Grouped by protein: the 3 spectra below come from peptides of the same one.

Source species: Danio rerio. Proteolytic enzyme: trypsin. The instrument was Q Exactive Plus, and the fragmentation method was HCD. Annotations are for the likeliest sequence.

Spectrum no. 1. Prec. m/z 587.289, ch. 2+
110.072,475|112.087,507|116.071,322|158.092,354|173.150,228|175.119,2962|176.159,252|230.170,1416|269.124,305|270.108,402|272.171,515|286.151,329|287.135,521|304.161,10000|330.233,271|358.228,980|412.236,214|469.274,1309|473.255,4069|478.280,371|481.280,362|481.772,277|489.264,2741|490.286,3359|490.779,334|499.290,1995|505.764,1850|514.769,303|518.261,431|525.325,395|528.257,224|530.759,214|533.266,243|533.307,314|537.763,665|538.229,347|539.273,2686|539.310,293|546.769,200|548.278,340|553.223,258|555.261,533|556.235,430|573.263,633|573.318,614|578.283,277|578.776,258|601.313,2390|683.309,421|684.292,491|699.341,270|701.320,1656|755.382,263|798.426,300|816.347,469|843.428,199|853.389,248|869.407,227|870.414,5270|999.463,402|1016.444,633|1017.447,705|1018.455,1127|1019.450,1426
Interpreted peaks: 175.119 = y1+ | 304.161 = y2+ | 573.263 = y5+ | 287.135 = y5++ | 701.320 = y6+ | 816.347 = y7+ | 358.228 = b1+ | 473.255 = b2+ | 601.313 = b3+ | 755.382 = b5+ | 870.414 = b6+ | 999.463 = b7+ | 158.092 = y1-NH3+ | 286.151 = y2-H2O+ | 556.235 = y5-NH3+ | 683.309 = y6-H2O+ | 684.292 = y6-NH3+ | 853.389 = b6-NH3+ | 330.233 = a1+ | 573.318 = a3+ | 578.283 = prec-H2O++ | 578.776 = prec-NH3++ | 270.108 = internal-PGD | 112.087 = Imm-R-NH3 | 230.170 = whole tag
Matches:
  (+229.16)-QDQPGDER (0.99)

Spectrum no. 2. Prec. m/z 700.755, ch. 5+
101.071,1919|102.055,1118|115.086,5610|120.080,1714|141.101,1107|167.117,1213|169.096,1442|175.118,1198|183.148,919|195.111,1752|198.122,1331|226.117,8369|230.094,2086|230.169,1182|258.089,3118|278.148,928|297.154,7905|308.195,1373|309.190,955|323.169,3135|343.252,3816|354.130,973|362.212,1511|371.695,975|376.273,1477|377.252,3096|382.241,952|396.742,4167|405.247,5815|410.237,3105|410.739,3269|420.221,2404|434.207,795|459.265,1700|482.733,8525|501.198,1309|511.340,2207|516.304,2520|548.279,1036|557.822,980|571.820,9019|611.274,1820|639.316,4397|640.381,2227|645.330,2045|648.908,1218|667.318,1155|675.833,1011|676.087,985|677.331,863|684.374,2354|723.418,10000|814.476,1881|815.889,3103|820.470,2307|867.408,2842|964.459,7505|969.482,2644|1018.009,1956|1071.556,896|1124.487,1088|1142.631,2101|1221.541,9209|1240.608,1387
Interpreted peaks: 175.118 = y1+ | 639.316 = y5+ | 867.408 = y7+ | 434.207 = y7++ | 964.459 = y8+ | 482.733 = y8++ | 1124.487 = y9+ | 1221.541 = y10+ | 611.274 = y10++ | 815.889 = y14++ | 969.482 = y17++ | 1018.009 = y18++ | 343.252 = b1+ | 511.340 = b3+ | 640.381 = b4+ | 1240.608 = b9+ | 723.418 = b5-H3PO4+ | 820.470 = b6-H3PO4+ | 1142.631 = b9-H3PO4+ | 297.154 = internal-PAQ | 308.195 = internal-PPL | 323.169 = internal-PPQ | 405.247 = internal-PPPL | 410.237 = internal-LPAQ | 420.221 = internal-PPPQ | 548.279 = internal-PPQPQ | 645.330 = internal-PPPQPQ | 667.318 = internal-PAQLPC(+57.02) | 101.071 = Imm-Q | 102.055 = Imm-E | 230.169 = whole tag
Matches:
  (+229.16)-LPAET(+79.97)PPPQPQPPPLPAQLPC(+57.02)PPMPTHER (0.99)

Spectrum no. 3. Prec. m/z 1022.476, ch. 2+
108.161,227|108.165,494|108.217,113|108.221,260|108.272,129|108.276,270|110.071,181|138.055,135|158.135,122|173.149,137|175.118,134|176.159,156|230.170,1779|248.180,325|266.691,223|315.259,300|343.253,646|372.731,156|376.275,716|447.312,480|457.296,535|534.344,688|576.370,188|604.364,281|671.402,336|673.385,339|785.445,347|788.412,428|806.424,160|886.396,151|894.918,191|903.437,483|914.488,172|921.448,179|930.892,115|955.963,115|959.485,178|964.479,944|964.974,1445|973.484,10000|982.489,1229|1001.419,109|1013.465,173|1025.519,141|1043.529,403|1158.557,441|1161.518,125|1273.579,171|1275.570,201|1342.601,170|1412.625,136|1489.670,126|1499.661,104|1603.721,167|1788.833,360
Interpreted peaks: 376.275 = y1+ | 447.312 = y2+ | 534.344 = y3+ | 671.402 = y4+ | 785.445 = y5+ | 914.488 = y6+ | 1043.529 = y7+ | 1158.557 = y8+ | 1273.579 = y9+ | 343.253 = b1+ | 457.296 = b2+ | 604.364 = b3+ | 886.396 = b5+ | 1001.419 = b6+ | 1025.519 = y7-H2O+ | 1342.601 = y10-H3PO4+ | 1489.670 = y11-H3PO4+ | 1603.721 = y12-H3PO4+ | 673.385 = b4-H3PO4+ | 788.412 = b5-H3PO4+ | 903.437 = b6-H3PO4+ | 1161.518 = b8-H3PO4+ | 1275.570 = b9-H3PO4+ | 1412.625 = b10-H3PO4+ | 1499.661 = b11-H3PO4+ | 315.259 = a1+ | 576.370 = a3+ | 973.484 = prec-H3PO4++ | 1013.465 = prec-H2O++ | 110.071 = Imm-H | 230.170 = whole tag
Matches:
  (+229.16)-LNFS(+79.97)DDEENHSAK(+229.16) (0.99)

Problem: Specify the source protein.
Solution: Protein PRRC2C (prrc2c, A0ACD6B7S9).